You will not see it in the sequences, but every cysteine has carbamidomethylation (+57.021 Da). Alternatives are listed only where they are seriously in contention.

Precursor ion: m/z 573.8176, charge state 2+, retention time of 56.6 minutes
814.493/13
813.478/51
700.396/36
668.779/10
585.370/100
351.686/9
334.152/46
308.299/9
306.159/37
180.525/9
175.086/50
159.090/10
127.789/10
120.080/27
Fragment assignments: 585.370 [y5]; 700.396 [y6 +D]; 813.478 [y7 +L]; 334.152 [b2 +FW]; 306.159 [a2]; 120.080 [imm(F)]; 159.090 [imm(W)]
Best hit: FWLDPTVLR [90%]
PTMs: none
Molecular formula: C56H83N13O13
Theoretical neutral mass: 1145.6233 Da
Precursor error: -2.3 ppm
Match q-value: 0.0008
Protein's organism: Caenorhabditis elegans
Neutral mass: 1145.621 Da
Residues the ladder does not order: F1-W2, P5-R9

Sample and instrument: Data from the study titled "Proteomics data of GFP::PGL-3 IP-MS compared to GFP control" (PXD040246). The biological material was derived from Caenorhabditis elegans. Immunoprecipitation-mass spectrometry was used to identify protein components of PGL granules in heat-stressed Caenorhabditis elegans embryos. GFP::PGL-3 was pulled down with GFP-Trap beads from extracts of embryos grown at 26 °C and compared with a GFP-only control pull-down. Sample details: material: embryos; treatment: heat stress (26 °C); extract: GFP-Trap immunoprecipitation. Peptides were produced with trypsin as the protease. Fragmentation was carried out by HCD, with Orbitrap Exploris 480 as the instrument.